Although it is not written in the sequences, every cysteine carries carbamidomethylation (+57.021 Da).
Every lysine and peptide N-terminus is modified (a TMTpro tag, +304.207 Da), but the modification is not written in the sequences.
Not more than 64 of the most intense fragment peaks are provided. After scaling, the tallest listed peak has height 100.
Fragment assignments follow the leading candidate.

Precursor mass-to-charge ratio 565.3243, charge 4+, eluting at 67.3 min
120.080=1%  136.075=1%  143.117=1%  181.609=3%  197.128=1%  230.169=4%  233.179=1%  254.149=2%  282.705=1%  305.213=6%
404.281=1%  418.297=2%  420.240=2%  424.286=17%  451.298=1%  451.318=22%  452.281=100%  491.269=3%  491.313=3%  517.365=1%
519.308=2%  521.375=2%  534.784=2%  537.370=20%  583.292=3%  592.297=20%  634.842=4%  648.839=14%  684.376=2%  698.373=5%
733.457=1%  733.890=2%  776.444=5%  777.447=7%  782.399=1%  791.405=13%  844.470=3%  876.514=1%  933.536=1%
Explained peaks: 451.32 (y1+) | 282.71 (y2++) | 420.24 (b1+) | 519.31 (b2+) | 844.47 (b5+) | 491.27 (b6++) | 534.78 (b7++) | 592.30 (b8++) | 648.84 (b9++) | 698.37 (b10++) | 733.89 (b11++) | 791.41 (b12++) | 583.29 (b8-H2O++) | 782.40 (b12-H2O++) | 491.31 (a2+) | 305.21 (intact tag)
Match: DVPIDHSDLVADLLK (prob. 99%)
Mods: only the fixed ones; Monoisotopic mass: 2257.2815 Da; Error: -5.9 ppm; Explained intensity: 36%; Bonds covered: 12 of 14; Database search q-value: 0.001; Source protein: CLIP-associating protein 1 (CLASP1, Q7Z460); Position in protein: 1295-1309; Observed mass: 2257.268 Da; Order taken from the database: P3-D5

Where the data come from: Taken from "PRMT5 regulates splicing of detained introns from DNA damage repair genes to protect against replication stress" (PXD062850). Biological source: Homo sapiens. Urea lysis, reduction and alkylation, chloroform-methanol precipitation, LysC/trypsin digestion, TMT labelling, basic pH reversed-phase fractionation (96 concatenated to 24, 12 analysed), LC-MS/MS on Orbitrap Eclipse. Experimental condition: material: Merkel cell carcinoma cells. The protease used was trypsin. Tandem mass spectra were obtained on Orbitrap Eclipse by means of HCD fragmentation.